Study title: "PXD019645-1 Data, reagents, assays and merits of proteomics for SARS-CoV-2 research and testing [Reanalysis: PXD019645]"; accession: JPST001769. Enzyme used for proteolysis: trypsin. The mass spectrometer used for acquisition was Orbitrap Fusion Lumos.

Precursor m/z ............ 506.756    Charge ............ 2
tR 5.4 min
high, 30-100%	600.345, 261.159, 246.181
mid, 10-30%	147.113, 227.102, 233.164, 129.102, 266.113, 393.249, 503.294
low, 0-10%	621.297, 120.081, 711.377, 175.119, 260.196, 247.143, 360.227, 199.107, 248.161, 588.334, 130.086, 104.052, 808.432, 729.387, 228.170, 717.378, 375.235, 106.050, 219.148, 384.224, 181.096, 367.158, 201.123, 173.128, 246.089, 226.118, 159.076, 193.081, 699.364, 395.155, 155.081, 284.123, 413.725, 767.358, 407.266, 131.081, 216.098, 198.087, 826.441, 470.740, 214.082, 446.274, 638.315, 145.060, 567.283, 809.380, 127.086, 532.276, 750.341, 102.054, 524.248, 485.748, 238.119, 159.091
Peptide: EGPEPGASLR (near certain, 99%)
PTMs: none
Molecular formula: C42H69N13O16
Calculated mass: 1011.4985 Da
Cleavages seen: 7 of 9
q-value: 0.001
Precursor neutral mass: 1011.497 Da
Fragment ions:
102.054: a1
159.076: a2
175.119: y1
198.087: int(GAS-H2O)
216.098: int(GAS)
226.118: int(PGA)
266.113: b3-H2O
284.123: b3
375.235: y3
395.155: b4-H2O
413.725: y8++
446.274: y4
503.294: y5
600.345: y6
711.377: y7-H2O
729.387: y7
808.432: y8-H2O
826.441: y8